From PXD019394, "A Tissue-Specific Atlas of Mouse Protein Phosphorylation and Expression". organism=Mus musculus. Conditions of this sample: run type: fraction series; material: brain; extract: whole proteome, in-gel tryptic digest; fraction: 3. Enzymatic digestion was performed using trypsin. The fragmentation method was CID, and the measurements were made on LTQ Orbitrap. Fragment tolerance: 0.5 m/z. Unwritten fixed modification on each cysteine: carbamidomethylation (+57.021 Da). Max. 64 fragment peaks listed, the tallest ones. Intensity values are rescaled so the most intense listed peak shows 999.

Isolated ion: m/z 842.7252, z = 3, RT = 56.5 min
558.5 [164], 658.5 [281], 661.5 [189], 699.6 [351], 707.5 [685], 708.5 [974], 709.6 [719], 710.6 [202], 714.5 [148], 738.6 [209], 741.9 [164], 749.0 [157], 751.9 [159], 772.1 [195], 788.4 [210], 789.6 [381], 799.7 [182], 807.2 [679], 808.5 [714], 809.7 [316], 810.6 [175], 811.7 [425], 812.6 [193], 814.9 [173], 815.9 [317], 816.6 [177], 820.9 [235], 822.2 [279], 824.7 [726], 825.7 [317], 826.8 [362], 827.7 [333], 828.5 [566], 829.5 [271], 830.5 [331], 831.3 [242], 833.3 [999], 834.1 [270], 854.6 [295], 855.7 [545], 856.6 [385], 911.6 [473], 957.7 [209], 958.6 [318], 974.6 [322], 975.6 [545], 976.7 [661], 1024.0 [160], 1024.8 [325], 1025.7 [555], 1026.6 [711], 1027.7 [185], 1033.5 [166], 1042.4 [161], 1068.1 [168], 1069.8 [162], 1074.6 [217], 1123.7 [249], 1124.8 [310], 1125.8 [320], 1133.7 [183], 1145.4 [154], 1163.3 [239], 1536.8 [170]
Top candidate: EGSVASTNDYVSQNYSYSSILNK - fairly high
Modifications: none; Cleavages seen: 8 of 22; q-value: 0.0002; Protein match: Ubiquitin carboxyl-terminal hydrolase 47 (Usp47, Q8BY87); Species: Mus musculus; Observed mass: 2525.154 Da; Stretches of unproven order: E1-A5, S6-Y10, S12-N14, S18-L21, N22-K23
Annotation: 824.7 y7+, 808.5 b15++, 911.6 y8+, 1024.8 b10+, 825.7 y7+ isotope, 1124.8 b21-H2O++, 1123.7 b11+, 1074.6 y9+, 661.5 y6+, 1133.7 b21++, 799.7 b15-H2O++, 1042.4 y18++, 751.9 y13++